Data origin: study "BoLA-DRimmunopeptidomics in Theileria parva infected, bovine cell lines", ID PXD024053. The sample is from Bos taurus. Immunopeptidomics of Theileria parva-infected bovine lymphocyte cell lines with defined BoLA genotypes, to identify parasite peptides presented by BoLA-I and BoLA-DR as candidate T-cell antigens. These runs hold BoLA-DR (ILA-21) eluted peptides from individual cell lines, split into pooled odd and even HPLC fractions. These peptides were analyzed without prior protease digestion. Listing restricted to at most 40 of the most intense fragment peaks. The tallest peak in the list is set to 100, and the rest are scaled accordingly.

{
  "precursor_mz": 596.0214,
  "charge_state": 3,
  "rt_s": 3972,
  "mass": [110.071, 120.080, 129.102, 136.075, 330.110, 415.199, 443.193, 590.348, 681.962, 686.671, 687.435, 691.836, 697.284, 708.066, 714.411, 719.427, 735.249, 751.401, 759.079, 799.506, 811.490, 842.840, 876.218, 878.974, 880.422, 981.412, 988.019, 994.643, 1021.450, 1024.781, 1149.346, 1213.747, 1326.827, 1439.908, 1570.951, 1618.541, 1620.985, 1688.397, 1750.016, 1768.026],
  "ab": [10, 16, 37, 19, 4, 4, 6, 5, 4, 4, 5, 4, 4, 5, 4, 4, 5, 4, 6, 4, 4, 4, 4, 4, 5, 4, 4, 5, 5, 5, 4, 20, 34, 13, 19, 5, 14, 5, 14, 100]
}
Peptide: QSMLLADKVLKLLGKE (confidence 90%)
Modified residues: none
Molecular formula: C80H144N20O23S
Theoretical neutral mass: 1785.0434 Da
Precursor error: -0.6 ppm
Bonds covered: 5 of 15
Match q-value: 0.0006
Protein match: Mitochondrial import receptor subunit TOM70 (TOMM70, Q08E34)
Protein's organism: Bos taurus
Neutral mass: 1785.042 Da
Stretches of unproven order: Q1-S2, A6-L10, K11-E16
Identified fragments: y6 687.435, y11 1213.747, y12 1326.827, y13 1439.908, y14 1570.951, b3-NH3 330.110, b4-NH3 443.193, b15-H2O 1620.985, b15-NH3²⁺ 811.490, precursor-NH3³⁺ 590.348